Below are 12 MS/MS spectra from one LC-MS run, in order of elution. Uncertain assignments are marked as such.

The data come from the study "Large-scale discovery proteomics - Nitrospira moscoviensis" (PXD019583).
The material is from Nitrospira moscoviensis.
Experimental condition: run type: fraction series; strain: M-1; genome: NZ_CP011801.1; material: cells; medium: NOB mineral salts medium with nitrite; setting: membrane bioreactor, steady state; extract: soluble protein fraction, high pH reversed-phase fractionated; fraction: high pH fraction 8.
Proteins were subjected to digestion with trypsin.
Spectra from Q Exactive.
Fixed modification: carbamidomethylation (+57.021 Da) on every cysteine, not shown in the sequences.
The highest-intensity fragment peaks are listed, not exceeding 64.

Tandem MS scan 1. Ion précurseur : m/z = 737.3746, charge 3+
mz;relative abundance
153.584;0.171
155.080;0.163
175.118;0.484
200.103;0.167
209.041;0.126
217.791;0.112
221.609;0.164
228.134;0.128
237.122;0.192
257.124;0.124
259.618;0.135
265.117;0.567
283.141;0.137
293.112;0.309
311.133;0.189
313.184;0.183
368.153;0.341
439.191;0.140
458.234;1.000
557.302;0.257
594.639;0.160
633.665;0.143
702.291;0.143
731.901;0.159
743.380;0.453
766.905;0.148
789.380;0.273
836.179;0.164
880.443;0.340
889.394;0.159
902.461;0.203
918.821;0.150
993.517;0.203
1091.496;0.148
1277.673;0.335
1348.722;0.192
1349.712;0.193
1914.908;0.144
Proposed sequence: YEQGAAGALAGVQLHWVPGER via the M+1 peak, 0.90
Interpreted peaks:
- y4, 458.234
- a2, 265.117
- y1, 175.118
- y6, 743.380
- y7, 880.443
- y11, 1277.673
- b2, 293.112
- y5, 557.302
- y8, 993.517
- internal-AGAL, 313.184
- internal-GAA, 200.103
- internal-PG, 155.080
- internal-VQ, 228.134
- internal-QGA, 257.124

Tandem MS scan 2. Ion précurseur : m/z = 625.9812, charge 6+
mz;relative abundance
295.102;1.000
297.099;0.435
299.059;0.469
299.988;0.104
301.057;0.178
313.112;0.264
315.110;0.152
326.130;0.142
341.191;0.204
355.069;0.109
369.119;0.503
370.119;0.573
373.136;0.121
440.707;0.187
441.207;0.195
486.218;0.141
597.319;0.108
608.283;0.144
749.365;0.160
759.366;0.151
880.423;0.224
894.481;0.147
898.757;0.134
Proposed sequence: AGEDLLQDVVDTGGEERPEPRPPVVTIMGHVDHGK via the M+1 peak, 0.60
Interpreted peaks:
- y8, 880.423
- y3, 341.191
- y8(2+) iso1, 441.207
- y8(2+), 440.707
- y7, 749.365
- b5, 486.218
- b4, 373.136
- y11(2+), 597.319

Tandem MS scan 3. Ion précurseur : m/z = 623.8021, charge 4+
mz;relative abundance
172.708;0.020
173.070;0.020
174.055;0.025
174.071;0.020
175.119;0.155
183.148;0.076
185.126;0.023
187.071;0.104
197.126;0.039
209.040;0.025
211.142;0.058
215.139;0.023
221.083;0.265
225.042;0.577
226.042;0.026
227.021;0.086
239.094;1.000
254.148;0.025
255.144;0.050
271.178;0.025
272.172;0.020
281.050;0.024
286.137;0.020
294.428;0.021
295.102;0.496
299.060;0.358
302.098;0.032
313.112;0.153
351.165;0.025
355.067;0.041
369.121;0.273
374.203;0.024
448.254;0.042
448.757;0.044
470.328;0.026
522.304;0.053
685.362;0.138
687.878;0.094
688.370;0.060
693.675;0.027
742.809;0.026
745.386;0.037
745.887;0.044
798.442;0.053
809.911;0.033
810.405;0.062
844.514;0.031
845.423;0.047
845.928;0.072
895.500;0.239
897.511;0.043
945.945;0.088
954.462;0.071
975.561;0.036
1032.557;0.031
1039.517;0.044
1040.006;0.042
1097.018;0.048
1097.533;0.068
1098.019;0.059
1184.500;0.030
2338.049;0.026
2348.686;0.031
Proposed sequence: IGEDGLW(diox)AEDRWHPLYYAIR, 0.90
Interpreted peaks:
- y7, 895.500
- y1, 175.119
- y5, 685.362
- y10(2+), 687.878
- y14-17(2+), 945.945
- y13(2+) iso1, 845.928
- y14(2+), 954.462
- y4, 522.304
- y6, 798.442
- y17(2+), 1097.018
- y13(2+), 845.423
- y7(2+) iso1, 448.757
- y11(2+) iso1, 745.887
- y16(2+), 1039.517
- y7(2+), 448.254
- y11(2+), 745.386
- y12(2+), 809.911
- internal-GED, 302.098
- y8, 1032.557
- y2-17, 271.178
- internal-PLY, 374.203
- internal-DGL, 286.137

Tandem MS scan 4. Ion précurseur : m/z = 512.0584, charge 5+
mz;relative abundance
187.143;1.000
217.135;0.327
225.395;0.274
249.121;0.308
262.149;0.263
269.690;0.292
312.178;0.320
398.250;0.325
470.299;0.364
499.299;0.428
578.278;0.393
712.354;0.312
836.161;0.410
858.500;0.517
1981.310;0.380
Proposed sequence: RLQTLFENMPVMIAAFDEHHR via the M+1 peak, 0.60
Interpreted peaks:
- b4, 499.299
- y4, 578.278
- b3, 398.250
- y2, 312.178

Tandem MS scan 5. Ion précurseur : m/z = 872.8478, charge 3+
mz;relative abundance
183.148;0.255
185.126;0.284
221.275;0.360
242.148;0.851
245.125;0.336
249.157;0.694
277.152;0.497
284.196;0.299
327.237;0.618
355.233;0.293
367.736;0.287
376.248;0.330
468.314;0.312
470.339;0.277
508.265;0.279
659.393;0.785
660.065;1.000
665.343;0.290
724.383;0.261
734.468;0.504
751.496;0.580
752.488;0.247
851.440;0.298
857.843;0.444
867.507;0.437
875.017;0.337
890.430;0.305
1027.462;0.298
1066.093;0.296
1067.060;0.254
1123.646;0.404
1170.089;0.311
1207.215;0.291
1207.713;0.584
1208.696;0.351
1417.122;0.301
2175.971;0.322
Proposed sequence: ALGLIGDARPTPLYLEAIPIRPLR via the M+1 peak, 0.90
Interpreted peaks:
- b3, 242.148
- a4, 327.237
- y22-17(2+), 1207.713
- y6, 751.496
- y6-17, 734.468
- b9, 867.507
- y15(2+), 875.017
- y6(2+), 376.248
- b5, 468.314
- internal-LGL, 284.196
- y19-17(2+), 1066.093
- b4, 355.233
- y22-18(2+), 1207.215
- y6-17(2+), 367.736
- b2, 185.126

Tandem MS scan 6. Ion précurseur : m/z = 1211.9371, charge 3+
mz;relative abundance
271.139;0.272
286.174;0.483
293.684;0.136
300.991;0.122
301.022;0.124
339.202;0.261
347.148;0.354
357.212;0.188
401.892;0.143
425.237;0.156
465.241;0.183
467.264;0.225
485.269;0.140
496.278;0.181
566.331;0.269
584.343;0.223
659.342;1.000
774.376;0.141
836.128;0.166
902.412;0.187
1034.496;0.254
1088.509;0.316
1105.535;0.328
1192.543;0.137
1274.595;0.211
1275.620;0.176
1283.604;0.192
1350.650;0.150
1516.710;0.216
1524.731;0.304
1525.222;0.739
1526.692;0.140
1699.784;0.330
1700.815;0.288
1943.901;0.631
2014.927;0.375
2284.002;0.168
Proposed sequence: TLAAQVPGGLGTPSVHMAPFPQAESVWQDGELANR via the M+2 peak, 0.90
Interpreted peaks:
- y6, 659.342
- y29(2+) iso1, 1525.222
- y17, 1943.901
- b3, 286.174
- y18, 2014.927
- y15, 1699.784
- y9, 1088.509
- y29(2+), 1524.731
- y33-17(2+), 1700.815
- internal-AAQ, 271.139
- b6-18, 566.331
- b4-18, 339.202
- b5-18, 467.264
- b6, 584.343
- y11, 1274.595
- y23(2+), 1283.604
- b4, 357.212
- y8, 902.412
- y7, 774.376
- b5, 485.269

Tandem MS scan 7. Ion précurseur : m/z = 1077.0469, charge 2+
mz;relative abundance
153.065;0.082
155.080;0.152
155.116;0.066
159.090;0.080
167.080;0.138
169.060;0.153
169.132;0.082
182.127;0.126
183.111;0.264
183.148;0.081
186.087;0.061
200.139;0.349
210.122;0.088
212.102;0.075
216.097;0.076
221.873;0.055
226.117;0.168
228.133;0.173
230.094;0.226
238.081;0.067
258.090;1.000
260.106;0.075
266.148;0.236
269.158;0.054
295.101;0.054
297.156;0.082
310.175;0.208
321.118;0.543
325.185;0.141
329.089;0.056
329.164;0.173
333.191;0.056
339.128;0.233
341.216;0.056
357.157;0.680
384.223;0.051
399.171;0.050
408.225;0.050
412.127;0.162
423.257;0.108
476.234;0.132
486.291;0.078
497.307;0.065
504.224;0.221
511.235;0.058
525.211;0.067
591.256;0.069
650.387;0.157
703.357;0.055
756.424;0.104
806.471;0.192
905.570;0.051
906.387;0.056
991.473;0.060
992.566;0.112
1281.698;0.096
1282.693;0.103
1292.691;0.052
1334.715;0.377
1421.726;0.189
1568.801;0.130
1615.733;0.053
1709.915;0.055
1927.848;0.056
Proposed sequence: QVPCVFSPNMSVGVNLLYK via the M+1 peak, 0.99
Interpreted peaks:
- internal-VPC, 357.157
- y12, 1334.715
- a2, 200.139
- internal-PCVF, 504.224
- y2, 310.175
- y7, 806.471
- y13, 1421.726
- b2, 228.133
- y5, 650.387
- b3, 325.185
- y14, 1568.801
- y9, 992.566
- y3, 423.257
- b2-18, 210.122
- internal-PCVFS, 591.256
- internal-NLL, 341.216
- internal-GVNL, 384.223

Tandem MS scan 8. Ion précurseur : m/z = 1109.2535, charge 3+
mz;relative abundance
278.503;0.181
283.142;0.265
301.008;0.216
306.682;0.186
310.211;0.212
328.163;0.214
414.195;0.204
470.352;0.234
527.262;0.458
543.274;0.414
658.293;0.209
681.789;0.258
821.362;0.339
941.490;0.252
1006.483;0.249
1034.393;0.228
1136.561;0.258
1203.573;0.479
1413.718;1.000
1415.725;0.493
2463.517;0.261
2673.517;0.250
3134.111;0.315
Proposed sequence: AGAMTIAELTACGKPVILIPLPTAIYDHQMK via the M+2 peak, 0.60
Interpreted peaks:
- y12, 1413.718
- y10, 1203.573
- b6-18, 527.262
- y4, 543.274
- y6, 821.362
- b10-18, 941.490
- internal-PVI, 310.211
- y5, 658.293

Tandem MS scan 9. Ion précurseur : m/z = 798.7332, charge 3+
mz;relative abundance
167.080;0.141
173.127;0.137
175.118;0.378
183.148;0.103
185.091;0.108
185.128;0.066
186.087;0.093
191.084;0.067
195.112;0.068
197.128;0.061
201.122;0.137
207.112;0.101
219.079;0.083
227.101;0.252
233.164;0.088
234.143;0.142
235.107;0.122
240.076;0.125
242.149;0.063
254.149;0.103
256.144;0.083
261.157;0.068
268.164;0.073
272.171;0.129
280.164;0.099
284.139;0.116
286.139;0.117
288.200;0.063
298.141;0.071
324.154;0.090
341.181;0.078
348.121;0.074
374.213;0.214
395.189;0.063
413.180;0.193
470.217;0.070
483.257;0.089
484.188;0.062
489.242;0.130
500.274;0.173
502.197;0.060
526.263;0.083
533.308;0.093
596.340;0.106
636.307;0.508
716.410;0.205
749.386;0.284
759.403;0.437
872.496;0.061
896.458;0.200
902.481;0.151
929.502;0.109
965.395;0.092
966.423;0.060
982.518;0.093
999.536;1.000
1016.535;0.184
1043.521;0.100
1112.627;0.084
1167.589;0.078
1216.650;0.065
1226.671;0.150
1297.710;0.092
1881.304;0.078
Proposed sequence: M(ox)AEGPPEAPSLANLPWWELLR via the M+1 peak, 0.99
Interpreted peaks:
- y7, 999.536
- y1, 175.118
- y20(3+), 749.386
- y5, 716.410
- y7(2+), 500.274
- y6, 902.481
- y9, 1226.671
- internal-PSLANL, 596.340
- y7-17, 982.518
- b10-18, 965.395
- y10, 1297.710
- internal-PPE, 324.154
- internal-PSLAN, 483.257
- y8, 1112.627
- b2, 219.079
- b3, 348.121
- internal-PEA, 298.141
- internal-PWW, 470.217
- a2, 191.084
- internal-PPEA, 395.189
- y2, 288.200
- b5-18, 484.188
- b5, 502.197

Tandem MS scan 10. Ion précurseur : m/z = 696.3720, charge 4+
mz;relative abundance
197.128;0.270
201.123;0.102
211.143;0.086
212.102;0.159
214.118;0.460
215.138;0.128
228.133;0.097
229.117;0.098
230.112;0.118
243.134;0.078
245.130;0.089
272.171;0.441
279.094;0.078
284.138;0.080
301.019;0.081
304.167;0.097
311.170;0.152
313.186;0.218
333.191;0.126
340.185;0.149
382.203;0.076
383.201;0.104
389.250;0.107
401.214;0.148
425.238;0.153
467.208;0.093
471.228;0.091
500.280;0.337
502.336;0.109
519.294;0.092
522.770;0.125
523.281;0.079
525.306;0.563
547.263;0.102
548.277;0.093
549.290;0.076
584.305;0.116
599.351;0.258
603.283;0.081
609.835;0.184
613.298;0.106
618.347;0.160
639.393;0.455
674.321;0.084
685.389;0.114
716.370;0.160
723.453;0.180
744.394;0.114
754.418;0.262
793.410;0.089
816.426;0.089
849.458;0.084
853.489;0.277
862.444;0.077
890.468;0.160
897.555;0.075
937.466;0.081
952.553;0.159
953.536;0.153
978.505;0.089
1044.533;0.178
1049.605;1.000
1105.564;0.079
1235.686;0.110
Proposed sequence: AASVLKDMLDAAGVGFWPVVDHLTLR via the M+1 peak, 0.90
Interpreted peaks:
- y9, 1049.605
- y9(2+), 525.306
- internal-GVG, 214.118
- y5, 639.393
- y7, 853.489
- internal-PV, 197.128
- y6, 754.418
- y10-17(2+), 609.835
- b10, 1044.533
- y10(2+), 618.347
- b3-18, 212.102
- y8, 952.553
- b4-18, 311.170
- internal-LT, 215.138
- b10(2+), 522.770
- b3, 230.112
- b7, 685.389
- y10, 1235.686
- y4, 502.336
- y3, 389.250
- internal-LD-28, 201.123
- internal-LD, 229.117
- internal-VGF, 304.167
- internal-AGV, 228.133
- internal-PVVDH, 548.277
- internal-ML, 245.130
- b8, 816.426
- internal-WP, 284.138
- b11-18(2+), 549.290

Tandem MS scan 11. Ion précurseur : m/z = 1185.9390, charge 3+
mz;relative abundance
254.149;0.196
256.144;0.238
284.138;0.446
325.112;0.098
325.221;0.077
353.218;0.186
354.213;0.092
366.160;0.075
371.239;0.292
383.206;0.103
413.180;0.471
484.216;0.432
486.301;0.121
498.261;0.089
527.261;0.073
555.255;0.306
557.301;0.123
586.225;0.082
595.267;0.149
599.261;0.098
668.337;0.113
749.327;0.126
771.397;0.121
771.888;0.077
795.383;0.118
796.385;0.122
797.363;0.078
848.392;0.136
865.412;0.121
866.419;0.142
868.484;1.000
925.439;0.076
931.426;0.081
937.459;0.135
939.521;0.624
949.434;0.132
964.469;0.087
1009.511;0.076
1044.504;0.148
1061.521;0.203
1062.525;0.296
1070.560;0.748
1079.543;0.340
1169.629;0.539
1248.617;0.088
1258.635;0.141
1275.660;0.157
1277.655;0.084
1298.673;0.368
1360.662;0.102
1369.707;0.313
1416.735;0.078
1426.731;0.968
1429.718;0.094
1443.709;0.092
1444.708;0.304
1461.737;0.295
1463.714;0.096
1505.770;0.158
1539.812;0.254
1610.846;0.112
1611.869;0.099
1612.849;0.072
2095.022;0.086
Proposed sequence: QQGSDLHVTLPVWPWEAALGAEVMAPTLGEPVR via the M+1 peak, 0.99
Interpreted peaks:
- y8, 868.484
- y14, 1426.731
- y10, 1070.560
- y9, 939.521
- y11, 1169.629
- internal-PWE, 413.180
- internal-WP, 284.138
- internal-PWEA, 484.216
- y12, 1298.673
- b10, 1079.543
- y13, 1369.707
- internal-PWEAA, 555.255
- b13-17, 1444.708
- b10-17, 1062.525
- b13, 1461.737
- y3, 371.239
- y15, 1539.812
- internal-WP-28, 256.144
- b12, 1275.660
- b8 iso1, 866.419
- b12-17, 1258.635
- b8-17, 848.392
- b16(2+), 937.459
- b9-17, 949.434
- y5, 557.301
- internal-PVWPWE iso1, 796.385
- b8, 865.412
- internal-PVWPWE, 795.383
- internal-PWEAAL, 668.337
- y16, 1610.846
- internal-PVW, 383.206
- internal-WPWE, 599.261
- y3-17, 354.213
- b17-17(2+), 964.469

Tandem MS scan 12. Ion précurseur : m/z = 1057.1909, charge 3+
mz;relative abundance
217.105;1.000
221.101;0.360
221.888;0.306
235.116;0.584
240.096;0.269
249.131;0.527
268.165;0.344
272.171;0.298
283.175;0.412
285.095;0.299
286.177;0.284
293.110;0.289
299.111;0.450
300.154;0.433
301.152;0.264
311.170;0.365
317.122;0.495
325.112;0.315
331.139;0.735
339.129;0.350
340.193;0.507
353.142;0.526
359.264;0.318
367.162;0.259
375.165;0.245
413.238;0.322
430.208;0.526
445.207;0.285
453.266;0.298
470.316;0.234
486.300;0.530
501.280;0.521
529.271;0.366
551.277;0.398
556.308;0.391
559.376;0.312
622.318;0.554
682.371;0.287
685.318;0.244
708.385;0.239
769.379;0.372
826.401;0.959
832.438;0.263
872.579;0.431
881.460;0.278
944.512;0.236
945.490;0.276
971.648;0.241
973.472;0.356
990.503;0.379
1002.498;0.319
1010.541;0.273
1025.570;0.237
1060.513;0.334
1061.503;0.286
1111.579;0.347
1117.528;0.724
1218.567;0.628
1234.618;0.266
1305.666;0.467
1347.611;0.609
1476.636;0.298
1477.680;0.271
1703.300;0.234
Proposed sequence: IAITPFEATVMALGLYEETGSFGFASTTSR via the M+2 peak, 0.85
Interpreted peaks:
- y8, 826.401
- y11, 1117.528
- y12, 1218.567
- y13, 1347.611
- y6, 622.318
- y5, 551.277
- y7, 769.379
- y9, 973.472
- internal-AIT-18, 268.165
- y10, 1060.513
- y14, 1476.636
- internal-PFEA, 445.207
- internal-AIT, 286.177
- b10-18, 1025.570
- b9, 944.512